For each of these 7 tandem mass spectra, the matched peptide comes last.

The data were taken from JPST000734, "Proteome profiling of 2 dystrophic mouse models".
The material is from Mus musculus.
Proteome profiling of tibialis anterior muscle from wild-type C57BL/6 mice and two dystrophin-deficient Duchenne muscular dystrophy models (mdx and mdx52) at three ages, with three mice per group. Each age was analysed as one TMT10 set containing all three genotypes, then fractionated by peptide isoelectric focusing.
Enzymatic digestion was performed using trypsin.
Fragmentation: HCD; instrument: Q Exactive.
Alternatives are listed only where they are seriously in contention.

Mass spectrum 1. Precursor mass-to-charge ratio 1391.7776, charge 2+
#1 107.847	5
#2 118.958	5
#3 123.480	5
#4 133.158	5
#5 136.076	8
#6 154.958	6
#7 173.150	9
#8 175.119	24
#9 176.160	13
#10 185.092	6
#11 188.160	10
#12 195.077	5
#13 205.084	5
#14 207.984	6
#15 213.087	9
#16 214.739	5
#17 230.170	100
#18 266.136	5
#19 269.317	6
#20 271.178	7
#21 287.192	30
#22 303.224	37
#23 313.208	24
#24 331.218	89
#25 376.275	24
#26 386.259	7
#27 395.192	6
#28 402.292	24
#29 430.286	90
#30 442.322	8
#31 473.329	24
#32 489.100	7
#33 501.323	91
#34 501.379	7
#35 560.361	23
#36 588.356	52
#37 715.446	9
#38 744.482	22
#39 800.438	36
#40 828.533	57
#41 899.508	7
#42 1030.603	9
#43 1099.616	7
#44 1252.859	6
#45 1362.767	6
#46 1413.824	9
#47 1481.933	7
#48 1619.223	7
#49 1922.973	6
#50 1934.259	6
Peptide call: [TMT6plex]-TVASPDVTVEAAVEQIDIGGVTLLR
Match confidence: 90%
Alternatives: -
Modifications: a TMT 6/10/11-plex tag on the N-terminus | Monoisotopic mass: 2781.5327 Da | Error: +2.9 ppm | Intensity explained: 71% | Source protein: Bifunctional purine biosynthesis protein ATIC (Atic, Q9CWJ9) | Residues: 109-133
Labelled peaks:
- y1+ +R, 175.119
- y7+, 715.446
- y8+ +I, 828.533
- b1+ +[TMT6plex]-T, 331.218
- b2+ +V, 430.286
- b3+ +A, 501.323
- b4+ +S, 588.356
- b6+ +PD, 800.438
- b7+ +V, 899.508
- b9+ +TV, 1099.616
- y2-NH3+, 271.178
- a1+, 303.224
- a2+, 402.292
- a3+, 473.329
- a4+, 560.361
- int SP, 185.092
- int PD, 213.087
- cleaved tag, 230.170

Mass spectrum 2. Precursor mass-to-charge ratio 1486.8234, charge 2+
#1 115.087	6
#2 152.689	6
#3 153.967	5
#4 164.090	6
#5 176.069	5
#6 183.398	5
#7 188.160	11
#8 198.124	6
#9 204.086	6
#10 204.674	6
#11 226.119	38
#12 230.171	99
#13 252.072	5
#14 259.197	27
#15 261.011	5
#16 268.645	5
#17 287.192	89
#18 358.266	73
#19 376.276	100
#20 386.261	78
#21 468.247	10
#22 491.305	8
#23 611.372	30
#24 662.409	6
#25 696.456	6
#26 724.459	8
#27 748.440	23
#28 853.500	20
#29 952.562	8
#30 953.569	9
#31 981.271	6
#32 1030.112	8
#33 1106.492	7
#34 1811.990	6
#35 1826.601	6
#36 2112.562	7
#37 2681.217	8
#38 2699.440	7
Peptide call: [TMT6plex]-GVPQIEVTFDIDANGILNVSAVDK[TMT6plex]
Match confidence: 90%
Alternatives: -
Modifications: a TMT 6/10/11-plex tag on the N-terminus and a TMT 6/10/11-plex tag on K24 | Monoisotopic mass: 2971.6272 Da | Error: +1.7 ppm | Intensity explained: 82% | Source protein: Heat shock cognate 71 kDa protein (Hspa8, P63017) | Residues: 470-493
Labelled peaks:
- y1+ +K[TMT6plex], 376.276
- y2+ +D, 491.305
- y5+ +SAV, 748.440
- b1+ +[TMT6plex]-G, 287.192
- b2+ +V, 386.261
- b4+ +PQ, 611.372
- b5+ +I, 724.459
- b6+ +E, 853.500
- b7+ +V, 952.562
- a1+, 259.197
- a2+, 358.266
- int PQ-CO, 198.124
- int PQ, 226.119
- int PQIE, 468.247
- cleaved tag, 230.171
- b7+ 13C, 953.569

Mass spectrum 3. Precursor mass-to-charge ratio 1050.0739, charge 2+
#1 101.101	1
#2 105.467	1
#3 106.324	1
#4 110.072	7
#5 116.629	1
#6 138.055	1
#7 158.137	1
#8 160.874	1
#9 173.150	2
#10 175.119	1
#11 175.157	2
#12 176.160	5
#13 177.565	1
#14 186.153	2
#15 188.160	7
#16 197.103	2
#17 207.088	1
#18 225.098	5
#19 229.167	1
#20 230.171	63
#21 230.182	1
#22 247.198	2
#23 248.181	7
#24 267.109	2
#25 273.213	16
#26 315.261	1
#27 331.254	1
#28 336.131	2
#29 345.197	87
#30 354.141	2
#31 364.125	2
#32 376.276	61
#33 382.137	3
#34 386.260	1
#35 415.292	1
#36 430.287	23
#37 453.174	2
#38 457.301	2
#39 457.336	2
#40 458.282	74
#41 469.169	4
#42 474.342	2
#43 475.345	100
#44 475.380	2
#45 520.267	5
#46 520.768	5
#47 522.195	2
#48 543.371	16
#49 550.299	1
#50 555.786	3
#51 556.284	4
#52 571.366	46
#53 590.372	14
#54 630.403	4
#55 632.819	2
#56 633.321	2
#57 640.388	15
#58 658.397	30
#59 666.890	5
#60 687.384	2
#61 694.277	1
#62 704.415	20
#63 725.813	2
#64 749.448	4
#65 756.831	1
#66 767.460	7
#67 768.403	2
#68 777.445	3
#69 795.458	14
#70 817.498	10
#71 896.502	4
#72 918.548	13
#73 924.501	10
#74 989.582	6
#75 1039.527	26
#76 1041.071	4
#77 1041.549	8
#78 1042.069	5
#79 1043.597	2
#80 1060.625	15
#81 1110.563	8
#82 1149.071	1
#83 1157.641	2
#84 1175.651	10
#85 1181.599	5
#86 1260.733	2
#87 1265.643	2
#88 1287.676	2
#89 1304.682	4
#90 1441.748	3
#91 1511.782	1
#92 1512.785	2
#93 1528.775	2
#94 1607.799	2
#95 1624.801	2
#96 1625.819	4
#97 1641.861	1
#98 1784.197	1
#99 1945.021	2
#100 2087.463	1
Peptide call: [TMT6plex]-DLLSHEDAATLNDVK[TMT6plex]
Match confidence: 99%
Alternatives: -
Modifications: a TMT 6/10/11-plex tag on the N-terminus and a TMT 6/10/11-plex tag on K15 | Monoisotopic mass: 2098.1312 Da | Error: +1.0 ppm | Intensity explained: 86% | Source protein: Calcium uniporter protein, mitochondrial (Mcu, Q3UMR5) | Residues: 165-179
Labelled peaks:
- y1+ +K[TMT6plex], 376.276
- y2+ +V, 475.345
- y3+ +D, 590.372
- y4+ +N, 704.415
- y5+ +L, 817.498
- y6+ +T, 918.548
- y7+ +A, 989.582
- y8+ +A, 1060.625
- y9+ +D, 1175.651
- y10+ +E, 1304.682
- y11+ +H, 1441.748
- y12+ +S, 1528.775
- y13+ +L, 1641.861
- b1+ +[TMT6plex]-D, 345.197
- b2+ +L, 458.282
- b3+ +L, 571.366
- b4+ +S, 658.397
- b5+ +H, 795.458
- b6+ +E, 924.501
- b7+ +D, 1039.527
- b7++, 520.267
- b8+ +A, 1110.563
- b8++, 555.786
- b9+ +A, 1181.599
- b13+, 1624.801
- y2-H2O+, 457.336
- y4-NH3+, 687.384
- y8-NH3+, 1043.597
- y9-H2O+, 1157.641
- b4-H2O+, 640.388
- b5-H2O+, 777.445
- b10-H2O++, 632.819
- a2+, 430.287
- a3+, 543.371
- a4+, 630.403
- a5+, 767.460
- a6+, 896.502
- precursor-H2O++, 1041.071
- int SH-CO, 197.103
- int SH-H2O, 207.088
- int SH, 225.098
- int HE, 267.109
- int SHE-H2O, 336.131
- int SHE, 354.141
- int HED-H2O, 364.125
- int HED, 382.137
- int HEDA, 453.174
- int SHED, 469.169
- imm(H), 110.072
- cleaved tag, 230.171
- b7++ 13C, 520.768
- b10-H2O++ 13C, 633.321

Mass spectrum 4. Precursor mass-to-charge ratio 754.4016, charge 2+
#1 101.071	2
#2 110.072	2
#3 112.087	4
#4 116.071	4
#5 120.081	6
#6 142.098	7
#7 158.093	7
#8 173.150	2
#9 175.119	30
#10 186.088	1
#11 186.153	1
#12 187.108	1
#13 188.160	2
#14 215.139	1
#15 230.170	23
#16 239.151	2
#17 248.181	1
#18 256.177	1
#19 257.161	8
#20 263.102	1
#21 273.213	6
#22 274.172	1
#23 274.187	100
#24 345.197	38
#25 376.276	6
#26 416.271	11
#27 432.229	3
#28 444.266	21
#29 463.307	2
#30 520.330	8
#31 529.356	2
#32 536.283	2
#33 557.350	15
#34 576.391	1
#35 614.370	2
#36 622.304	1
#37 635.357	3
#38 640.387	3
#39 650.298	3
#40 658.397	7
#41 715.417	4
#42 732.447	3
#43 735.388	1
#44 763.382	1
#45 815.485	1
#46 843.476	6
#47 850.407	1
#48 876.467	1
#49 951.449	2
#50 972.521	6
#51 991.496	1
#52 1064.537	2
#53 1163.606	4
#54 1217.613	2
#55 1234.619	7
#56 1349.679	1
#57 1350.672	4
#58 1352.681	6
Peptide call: [TMT6plex]-DVLTGQEFDVR
Match confidence: 99%
Alternatives: -
Modifications: a TMT 6/10/11-plex tag on the N-terminus | Monoisotopic mass: 1506.7881 Da | Error: +0.4 ppm | Intensity explained: 79% | Source protein: Glycerol-3-phosphate dehydrogenase, mitochondrial (Gpd2, Q64521) | Residues: 272-282
Labelled peaks:
- y1+ +R, 175.119
- y2+ +V, 274.187
- y4+ +FD, 536.283
- y7+ +GQE, 850.407
- y8+ +T, 951.449
- y9+ +L, 1064.537
- y10+ +V, 1163.606
- b1+ +[TMT6plex]-D, 345.197
- b2+ +V, 444.266
- b3+ +L, 557.350
- b4+ +T, 658.397
- b5+ +G, 715.417
- b6+ +Q, 843.476
- b7+ +E, 972.521
- b9+ +FD, 1234.619
- y1-NH3+, 158.093
- y2-H2O+, 256.177
- y2-NH3+, 257.161
- b4-H2O+, 640.387
- a2+, 416.271
- a3+, 529.356
- a6+, 815.485
- int GQ, 186.088
- int LT, 215.139
- int FD, 263.102
- imm(Q), 101.071
- imm(R-NH3), 112.087
- imm(F), 120.081
- cleaved tag, 230.170

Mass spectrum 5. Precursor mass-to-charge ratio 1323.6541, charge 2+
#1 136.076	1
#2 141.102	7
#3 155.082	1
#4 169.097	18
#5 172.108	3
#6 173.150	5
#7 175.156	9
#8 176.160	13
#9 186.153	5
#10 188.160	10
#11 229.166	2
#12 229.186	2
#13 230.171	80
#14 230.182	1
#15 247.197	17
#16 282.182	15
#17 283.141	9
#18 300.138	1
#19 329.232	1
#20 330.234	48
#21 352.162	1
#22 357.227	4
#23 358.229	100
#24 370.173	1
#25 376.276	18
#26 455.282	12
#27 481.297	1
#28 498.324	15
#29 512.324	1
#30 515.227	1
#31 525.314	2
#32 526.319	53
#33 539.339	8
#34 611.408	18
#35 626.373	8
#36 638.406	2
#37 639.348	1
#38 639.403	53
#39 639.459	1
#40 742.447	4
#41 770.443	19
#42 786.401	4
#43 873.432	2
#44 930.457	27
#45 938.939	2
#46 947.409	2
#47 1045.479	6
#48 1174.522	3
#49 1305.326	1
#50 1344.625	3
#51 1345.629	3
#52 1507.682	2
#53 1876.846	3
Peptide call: [TMT6plex]-QPAIMPGQSYGLEDGSC[Carbamidomethyl]SYK[TMT6plex]
Match confidence: 99%
Alternatives: -
Modifications: a TMT 6/10/11-plex tag on the N-terminus, carbamidomethylation on C17 and a TMT 6/10/11-plex tag on K20 | Monoisotopic mass: 2645.2871 Da | Error: +2.5 ppm | Intensity explained: 86% | Source protein: Heterogeneous nuclear ribonucleoprotein L (Hnrnpl, Q8R081) | Residues: 453-472
Labelled peaks:
- y1+ +K[TMT6plex], 376.276
- y2+ +Y, 539.339
- y3+ +S, 626.373
- y4+ +C[Carbamidomethyl], 786.401
- y5+ +S, 873.432
- y6+ +G, 930.457
- y7+ +D, 1045.479
- y8+ +E, 1174.522
- y10+ +GL, 1344.625
- y11+ +Y, 1507.682
- y15+, 1876.846
- y15++, 938.939
- b1+ +[TMT6plex]-Q, 358.229
- b2+ +P, 455.282
- b3+ +A, 526.319
- b4+ +I, 639.403
- b5+ +M, 770.443
- a1+, 330.234
- a3+, 498.324
- a4+, 611.408
- a5+, 742.447
- int PA-CO, 141.102
- int PG, 155.082
- int PA, 169.097
- int PAI, 282.182
- int PGQ, 283.141
- int PGQS, 370.173
- imm(Y), 136.076
- cleaved tag, 230.171
- y10+ 13C, 1345.629

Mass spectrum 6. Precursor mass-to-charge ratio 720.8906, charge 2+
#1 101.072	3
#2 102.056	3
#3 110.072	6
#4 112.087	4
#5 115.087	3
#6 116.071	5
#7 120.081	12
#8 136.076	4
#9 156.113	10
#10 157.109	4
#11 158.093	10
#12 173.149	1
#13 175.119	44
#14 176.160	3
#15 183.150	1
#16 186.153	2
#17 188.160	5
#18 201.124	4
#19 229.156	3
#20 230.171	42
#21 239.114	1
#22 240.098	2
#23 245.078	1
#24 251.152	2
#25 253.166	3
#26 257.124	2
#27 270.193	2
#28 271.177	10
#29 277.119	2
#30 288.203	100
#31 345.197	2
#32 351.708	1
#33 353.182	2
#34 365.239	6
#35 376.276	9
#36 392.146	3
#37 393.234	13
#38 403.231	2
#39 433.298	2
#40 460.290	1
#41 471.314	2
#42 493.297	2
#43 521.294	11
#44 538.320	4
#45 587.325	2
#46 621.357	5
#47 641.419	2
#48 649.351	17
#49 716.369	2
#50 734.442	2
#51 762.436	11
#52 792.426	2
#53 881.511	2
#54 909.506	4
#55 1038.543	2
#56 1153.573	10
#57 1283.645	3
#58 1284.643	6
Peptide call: [TMT6plex]-YQQLFEDIR
Match confidence: 99%
Alternatives: -
Modifications: a TMT 6/10/11-plex tag on the N-terminus | Monoisotopic mass: 1439.7612 Da | Error: +3.8 ppm | Intensity explained: 79% | Source protein: DNA replication licensing factor MCM4 (Mcm4, P49717) | Residues: 819-827
Labelled peaks:
- y1+ +R, 175.119
- y2+ +I, 288.203
- y3+ +D, 403.231
- y6+ +LFE, 792.426
- b1+ +[TMT6plex]-Y, 393.234
- b2+ +Q, 521.294
- b3+ +Q, 649.351
- b4+ +L, 762.436
- b5+ +F, 909.506
- b6+ +E, 1038.543
- b7+ +D, 1153.573
- y1-H2O+, 157.109
- y1-NH3+, 158.093
- y2-H2O+, 270.193
- y2-NH3+, 271.177
- a1+, 365.239
- a2+, 493.297
- a3+, 621.357
- a4+, 734.442
- a5+, 881.511
- int ED, 245.078
- int QQ, 257.124
- int FE, 277.119
- int FED, 392.146
- imm(Q), 101.072
- imm(E), 102.056
- imm(R-NH3), 112.087
- imm(F), 120.081
- imm(Y), 136.076
- cleaved tag, 230.171

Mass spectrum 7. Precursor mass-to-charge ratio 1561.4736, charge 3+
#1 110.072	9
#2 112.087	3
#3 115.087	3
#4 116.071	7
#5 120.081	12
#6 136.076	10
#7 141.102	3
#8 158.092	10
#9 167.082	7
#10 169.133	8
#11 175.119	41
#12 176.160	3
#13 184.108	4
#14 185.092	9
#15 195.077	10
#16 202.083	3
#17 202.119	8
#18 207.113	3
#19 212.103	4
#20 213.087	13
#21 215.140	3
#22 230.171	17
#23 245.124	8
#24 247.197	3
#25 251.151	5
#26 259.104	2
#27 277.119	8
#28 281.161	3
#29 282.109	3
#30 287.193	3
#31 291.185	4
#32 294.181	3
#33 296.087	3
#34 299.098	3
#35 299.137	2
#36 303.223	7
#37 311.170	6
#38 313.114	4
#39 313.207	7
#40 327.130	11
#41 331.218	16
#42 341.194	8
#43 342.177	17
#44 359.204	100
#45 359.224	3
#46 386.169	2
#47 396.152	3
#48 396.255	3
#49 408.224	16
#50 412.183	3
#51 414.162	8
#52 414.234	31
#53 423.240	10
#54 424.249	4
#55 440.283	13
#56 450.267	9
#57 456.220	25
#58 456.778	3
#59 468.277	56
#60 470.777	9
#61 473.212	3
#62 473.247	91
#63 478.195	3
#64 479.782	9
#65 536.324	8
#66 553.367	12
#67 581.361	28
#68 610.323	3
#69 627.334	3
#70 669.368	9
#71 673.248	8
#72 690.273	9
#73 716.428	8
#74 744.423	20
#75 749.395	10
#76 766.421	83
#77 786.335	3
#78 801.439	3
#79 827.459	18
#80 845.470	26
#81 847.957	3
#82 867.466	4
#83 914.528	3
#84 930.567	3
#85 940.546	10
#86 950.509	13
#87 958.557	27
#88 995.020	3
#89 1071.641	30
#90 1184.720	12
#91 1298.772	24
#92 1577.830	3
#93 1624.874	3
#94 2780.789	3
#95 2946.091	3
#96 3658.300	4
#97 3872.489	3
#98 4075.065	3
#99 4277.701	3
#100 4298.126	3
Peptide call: [TMT6plex]-THLYTLILNPDNSFEILVDQSVVNSGNLLNDM[Oxidation]TPPVNPSR
Match confidence: 90%
Alternatives: -
Modifications: a TMT 6/10/11-plex tag on the N-terminus and oxidation on M32 | Monoisotopic mass: 4681.3901 Da | Error: +1.9 ppm | Intensity explained: 87% | Source protein: Calnexin (Canx, P35564) | Residues: 236-275
Labelled peaks:
- y1+ +R, 175.119
- y3+ +PS, 359.204
- y4+ +N, 473.247
- y6+ +PV, 669.368
- y7+ +P, 766.421
- y8+ +T, 867.466
- b1+ +[TMT6plex]-T, 331.218
- b2+ +H, 468.277
- b3+ +L, 581.361
- b3++, 291.185
- b4+ +Y, 744.423
- b5+ +T, 845.470
- b5++, 423.240
- b6+ +L, 958.557
- b6++, 479.782
- b7+ +I, 1071.641
- b7++, 536.324
- b8+ +L, 1184.720
- b9+ +N, 1298.772
- y1-NH3+, 158.092
- y2-NH3+, 245.124
- y3-H2O+, 341.194
- y3-NH3+, 342.177
- y4-NH3+, 456.220
- y7-NH3+, 749.395
- y9-CH4SO+, 950.509
- b2-H2O+, 450.267
- b5-H2O+, 827.459
- b5-H2O++, 414.234
- b6-H2O+, 940.546
- b6-H2O++, 470.777
- b13-NH3++, 847.957
- a1+, 303.223
- a2+, 440.283
- a3+, 553.367
- a4+, 716.428
- a6+, 930.567
- int PS-H2O, 167.082
- int NP-CO, 184.108
- int PS, 185.092
- int NS, 202.083
- int NP, 212.103
- int PD, 213.087
- int TL, 215.140
- int HL, 251.151
- int NSG, 259.104
- int FE, 277.119
- int PPV, 294.181
- int NPS, 299.137
- int PVN, 311.170
- int NPD, 327.130
- int PPVN, 408.224
- int PDNS, 414.162
- int NSFE, 478.195
- int PDNSFE, 690.273
- imm(H), 110.072
- imm(R-NH3), 112.087
- imm(F), 120.081
- imm(Y), 136.076
- cleaved tag, 230.171